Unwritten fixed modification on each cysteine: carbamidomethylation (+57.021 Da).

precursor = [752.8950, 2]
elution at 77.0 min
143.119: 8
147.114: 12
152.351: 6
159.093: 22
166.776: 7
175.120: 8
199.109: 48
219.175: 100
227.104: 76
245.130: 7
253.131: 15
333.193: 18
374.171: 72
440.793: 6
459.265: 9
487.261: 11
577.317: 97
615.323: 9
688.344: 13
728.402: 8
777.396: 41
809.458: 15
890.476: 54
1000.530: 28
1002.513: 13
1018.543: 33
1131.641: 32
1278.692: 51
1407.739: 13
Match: PEFLQLAEPFWK (confidence 0.99)
Monoisotopic mass: 1503.7762 Da
Precursor error: -0.5 ppm
Share of listed intensity explained: 75%
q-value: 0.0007
Protein: Complement component C7 (C7, P10643)
Protein's organism: Homo sapiens
Termini: one end was not made by the enzyme
Order not shown by the fragments: A7-E8, P9-F10
Matched peaks: 577.317 -> y4+, 227.104 -> b2+, 374.171 -> b3+, 890.476 -> y7+, 1278.692 -> y10+, 199.109 -> a2+, 777.396 -> y6+, 1018.543 -> y8+, 1000.530 -> y8-H2O+, 159.093 -> W immonium, 333.193 -> y2+, 1407.739 -> y11+, 688.344 -> y5-H2O+, 147.114 -> y1+, 487.261 -> b4+, 615.323 -> b5+, 459.265 -> a4+, 728.402 -> b6+, 245.130 -> internal-PF

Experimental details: The sample was sourced from Homo sapiens. Recorded for this sample: material: laser-microdissected glomeruli (FFPE kidney biopsy); clinical group: dense deposit disease. Digest: trypsin.